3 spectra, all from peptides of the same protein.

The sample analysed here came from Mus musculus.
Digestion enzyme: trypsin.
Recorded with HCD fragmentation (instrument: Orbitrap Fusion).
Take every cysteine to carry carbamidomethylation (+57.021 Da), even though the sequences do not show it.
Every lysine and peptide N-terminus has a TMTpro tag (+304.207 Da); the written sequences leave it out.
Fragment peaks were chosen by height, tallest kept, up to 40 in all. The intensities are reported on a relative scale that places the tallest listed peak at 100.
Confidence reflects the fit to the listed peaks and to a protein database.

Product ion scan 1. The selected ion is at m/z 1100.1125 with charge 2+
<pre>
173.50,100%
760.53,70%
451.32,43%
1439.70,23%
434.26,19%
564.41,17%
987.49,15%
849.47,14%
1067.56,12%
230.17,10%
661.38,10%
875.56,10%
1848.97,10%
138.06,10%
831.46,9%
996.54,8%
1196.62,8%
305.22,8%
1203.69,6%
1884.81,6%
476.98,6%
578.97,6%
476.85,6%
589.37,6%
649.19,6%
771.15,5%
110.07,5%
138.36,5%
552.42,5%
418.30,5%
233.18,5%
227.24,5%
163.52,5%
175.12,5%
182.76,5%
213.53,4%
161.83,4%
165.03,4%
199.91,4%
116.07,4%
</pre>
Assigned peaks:
305.22  cleaved tag
434.26  b1
451.32  y1
564.41  y2
661.38  b3
760.53  y4
831.46  b5-H2O
849.47  b5
875.56  y5
996.54  b6
1196.62  b8
1203.69  y8
1439.70  b10
Candidate: ELNSTFAEQDPVLK
Confidence: 0.99

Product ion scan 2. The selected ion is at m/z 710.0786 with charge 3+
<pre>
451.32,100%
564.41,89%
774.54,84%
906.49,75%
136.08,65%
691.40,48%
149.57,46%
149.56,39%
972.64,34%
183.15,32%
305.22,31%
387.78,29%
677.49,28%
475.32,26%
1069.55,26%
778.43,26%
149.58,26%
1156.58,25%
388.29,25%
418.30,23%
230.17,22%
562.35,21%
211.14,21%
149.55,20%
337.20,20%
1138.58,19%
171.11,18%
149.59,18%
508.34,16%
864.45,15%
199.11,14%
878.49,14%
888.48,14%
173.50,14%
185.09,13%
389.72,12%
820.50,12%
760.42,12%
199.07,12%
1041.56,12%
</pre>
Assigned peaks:
136.08  imm(Y)
171.11  int(PT-CO)
183.15  int(PL-CO)
185.09  int(SP)
199.11  int(PT)
211.14  int(PL)
305.22  cleaved tag
387.78  y4²⁺
418.30  b1
451.32  y1
475.32  b2
562.35  b3
564.41  y2
677.49  y3
691.40  b4
760.42  b5-H2O
774.54  y4
778.43  b5
878.49  a6
888.48  b6-H2O
906.49  b6
972.64  y6
1041.56  a7
1069.55  b7
1138.58  b8-H2O
1156.58  b8
Candidate: LGSESQYSPTPLLK
Confidence: 0.99

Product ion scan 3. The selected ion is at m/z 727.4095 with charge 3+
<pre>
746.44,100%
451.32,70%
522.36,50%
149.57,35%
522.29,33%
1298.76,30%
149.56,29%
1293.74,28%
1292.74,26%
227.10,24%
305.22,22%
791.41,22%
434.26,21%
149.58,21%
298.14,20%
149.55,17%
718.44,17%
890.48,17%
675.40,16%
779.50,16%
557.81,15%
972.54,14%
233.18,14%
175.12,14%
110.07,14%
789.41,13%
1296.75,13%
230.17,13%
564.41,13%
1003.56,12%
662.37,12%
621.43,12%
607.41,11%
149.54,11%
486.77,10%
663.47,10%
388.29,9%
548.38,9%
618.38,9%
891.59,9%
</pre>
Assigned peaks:
298.14  int(APE)
305.22  cleaved tag
434.26  b1
451.32  y1
522.36  y2
618.38  b3
621.43  y3
675.40  b4
718.44  a5
746.44  b5
779.50  y5
972.54  b7
Candidate: EALGAPEAAASEGTVAK
Confidence: 0.99

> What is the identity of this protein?
Small subunit processome component 20 homolog (Utp20, Q5XG71).